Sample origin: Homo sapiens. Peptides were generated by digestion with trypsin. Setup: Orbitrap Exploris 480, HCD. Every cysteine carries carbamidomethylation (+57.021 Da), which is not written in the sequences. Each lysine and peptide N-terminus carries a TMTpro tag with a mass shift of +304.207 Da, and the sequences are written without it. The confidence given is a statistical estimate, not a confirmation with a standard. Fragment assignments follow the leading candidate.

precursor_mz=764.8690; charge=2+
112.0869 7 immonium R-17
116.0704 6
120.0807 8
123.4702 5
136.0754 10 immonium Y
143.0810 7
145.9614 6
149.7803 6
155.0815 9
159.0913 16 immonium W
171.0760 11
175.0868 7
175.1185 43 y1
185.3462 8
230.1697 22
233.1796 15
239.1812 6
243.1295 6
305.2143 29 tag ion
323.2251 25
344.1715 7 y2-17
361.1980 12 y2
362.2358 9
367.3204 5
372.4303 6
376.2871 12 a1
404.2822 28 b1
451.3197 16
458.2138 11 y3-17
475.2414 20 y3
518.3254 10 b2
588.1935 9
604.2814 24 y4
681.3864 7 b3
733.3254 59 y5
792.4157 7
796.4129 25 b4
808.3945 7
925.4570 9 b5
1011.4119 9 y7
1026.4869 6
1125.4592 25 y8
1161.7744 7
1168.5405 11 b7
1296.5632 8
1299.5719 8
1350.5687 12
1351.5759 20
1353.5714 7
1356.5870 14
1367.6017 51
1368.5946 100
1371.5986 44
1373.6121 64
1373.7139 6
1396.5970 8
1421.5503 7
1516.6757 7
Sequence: VNYDEENWR 99%
Molecular formula: C61[13C]7H98N16[15N]2O22 | Calculated monoisotopic mass: 1527.7279 Da | Mass error: -2.9 ppm | Bond coverage: 8 of 8 | Protein: Aminopeptidase N (ANPEP, P15144) | Protein positions: 632-640 | Precursor neutral mass: 1527.723 Da | Order not shown by the fragments: none